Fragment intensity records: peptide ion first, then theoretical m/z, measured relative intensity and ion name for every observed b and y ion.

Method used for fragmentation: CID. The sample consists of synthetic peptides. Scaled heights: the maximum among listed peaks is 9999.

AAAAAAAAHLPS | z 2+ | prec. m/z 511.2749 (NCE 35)
203.103 3899 <y2>
214.119 600 <b3>
285.156 1000 <b4>
298.164 200 <y6(2+)>
316.187 2600 <y3>
353.685 200 <b9(2+)>
356.193 1999 <b5>
369.201 100 <y8(2+)>
404.719 200 <y9(2+)>
410.227 600 <b10(2+)>
427.230 2300 <b6>
440.238 800 <y10(2+)>
453.246 1800 <y4>
458.754 2400 <b11(2+)>
475.756 500 <y11(2+)>
498.267 1899 <b7>
524.283 1800 <y5>
569.304 1899 <b8>
595.320 2500 <y6>
666.357 3999 <y7>
706.363 3300 <b9>
737.394 2199 <y8>
808.431 600 <y9>
819.447 9999 <b10>
879.468 600 <y10>

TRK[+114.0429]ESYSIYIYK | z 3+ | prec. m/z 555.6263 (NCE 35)
212.134 200 <y3(2+)>
250.651 900 <b3(2+)>
258.156 1000 <b2>
293.665 400 <y4(2+)>
310.176 1899 <y2>
315.172 1700 <b4(2+)>
350.207 1000 <y5(2+)>
358.688 1899 <b5(2+)>
393.723 400 <y6(2+)>
423.260 1999 <y3>
440.220 5698 <b6(2+)>
475.255 2099 <y7(2+)>
483.736 3200 <b7(2+)>
500.294 4399 <b3>
518.771 1300 <y8(2+)>
540.278 4699 <b8(2+)>
583.292 400 <y9(2+)>
586.324 8300 <y4>
621.809 1600 <b9(2+)>
629.337 2300 <b4>
678.351 1800 <b10(2+)>
699.408 4799 <y5>
704.361 900 <y10(2+)>
716.369 1999 <b5>
759.883 1100 <b11(2+)>
782.412 600 <y11(2+)>
786.440 9999 <y6>
879.432 1200 <b6>
949.503 1999 <y7>
966.464 400 <b7>
1036.535 1000 <y8>
1079.548 200 <b8>

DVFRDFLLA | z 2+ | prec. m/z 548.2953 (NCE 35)
203.139 500 <y2>
447.229 600 <b7(2+)>
490.782 400 <y8(2+)>
503.771 9999 <b8(2+)>
518.272 200 <b4>
780.367 200 <b6>
881.488 400 <y7>
893.452 2400 <b7>

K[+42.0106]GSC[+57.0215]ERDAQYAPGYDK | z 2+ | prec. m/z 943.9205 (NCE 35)
425.203 200 <y3>
482.225 300 <y4>
579.277 4499 <y5>
650.314 1100 <y6>
760.341 200 <b6>
813.378 700 <y7>
830.357 400 <y14(2+)>
858.868 100 <y15(2+)>
870.868 100 <b15(2+)>
875.368 1200 <b7>
1012.473 800 <y9>
1074.463 900 <b9>
1127.500 200 <y10>
1237.527 2099 <b10>
1283.601 200 <y11>
1308.564 9999 <b11>
1462.638 200 <b13>
1625.701 300 <b14>
1740.728 300 <b15>

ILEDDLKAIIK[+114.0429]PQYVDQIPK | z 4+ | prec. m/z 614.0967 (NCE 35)
227.175 400 <b2>
243.158 200 <y4(2+)>
244.166 200 <y2>
356.218 100 <b3>
485.308 200 <y4>
495.766 100 <y8(2+)>
544.293 1100 <y9(2+)>
585.661 300 <b14(3+)>
586.272 900 <b5>
600.335 400 <y5>
623.372 600 <y15(3+)>
661.714 200 <y16(3+)>
665.362 500 <y10(2+)>
683.901 200 <b11(2+)>
699.356 400 <b6>
700.056 700 <y17(3+)>
721.904 600 <y11(2+)>
737.407 900 <b18(3+)>
743.070 9999 <y18(3+)>
780.765 3701 <y19(3+)>
813.964 300 <y13(2+)>
862.467 300 <y7>
898.488 300 <b8>
1011.572 200 <b9>
1049.065 100 <b17(2+)>
1087.578 500 <y9>

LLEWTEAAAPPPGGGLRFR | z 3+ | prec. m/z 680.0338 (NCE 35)
227.175 500 <b2>
356.218 500 <b3>
430.248 200 <y8(2+)>
478.775 500 <y9(2+)>
527.301 9999 <y10(2+)>
542.297 500 <b4>
562.820 6498 <y11(2+)>
598.338 3000 <y12(2+)>
633.857 3401 <y13(2+)>
643.345 600 <b5>
648.394 700 <y5>
698.378 2800 <y14(2+)>
748.902 3300 <y15(2+)>
772.388 800 <b6>
841.942 3000 <y16(2+)>
843.425 1800 <b7>
906.463 5097 <y17(2+)>
914.462 2099 <b8>
932.491 100 <b18(2+)>
956.542 200 <y9>
963.005 400 <y18(2+)>
985.499 3000 <b9>

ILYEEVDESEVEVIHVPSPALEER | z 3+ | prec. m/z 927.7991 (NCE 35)
390.239 300 <b3>
519.281 300 <b4>
567.799 300 <y10(2+)>
624.341 300 <y11(2+)>
648.324 700 <b5>
673.875 800 <y12(2+)>
714.378 400 <y6>
738.396 400 <y13(2+)>
747.392 1100 <b6>
787.930 2300 <y14(2+)>
801.410 100 <y7>
852.452 6000 <y15(2+)>
862.419 700 <b7>
892.933 500 <b15(2+)>
895.968 3200 <y16(2+)>
898.463 3701 <y8>
942.467 200 <b16(2+)>
960.489 1800 <y17(2+)>
991.462 400 <b8>
997.531 600 <y9>
1018.003 9198 <y18(2+)>
1067.537 5600 <y19(2+)>
1078.494 200 <b9>
1132.058 4699 <y20(2+)>
1134.590 600 <y10>
1196.579 3999 <y21(2+)>
1207.536 300 <b10>
1247.674 200 <y11>
1278.111 9999 <y22(2+)>
1304.139 200 <b23(2+)>
1306.605 200 <b11>
1334.653 600 <y23(2+)>
1435.647 200 <b12>
1534.716 100 <b13>

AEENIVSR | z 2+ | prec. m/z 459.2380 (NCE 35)
175.119 5371 <y1>
201.087 5224 <b2>
237.655 448 <y4(2+)>
262.151 5073 <y2>
294.677 298 <y5(2+)>
330.130 1642 <b3>
359.198 1493 <y6(2+)>
361.219 9999 <y3>
423.719 4030 <y7(2+)>
444.173 9550 <b4>
474.303 2986 <y4>
557.257 4924 <b5>
588.346 4477 <y5>
656.325 1493 <b6>
717.389 9848 <y6>
743.357 746 <b7>
846.432 149 <y7>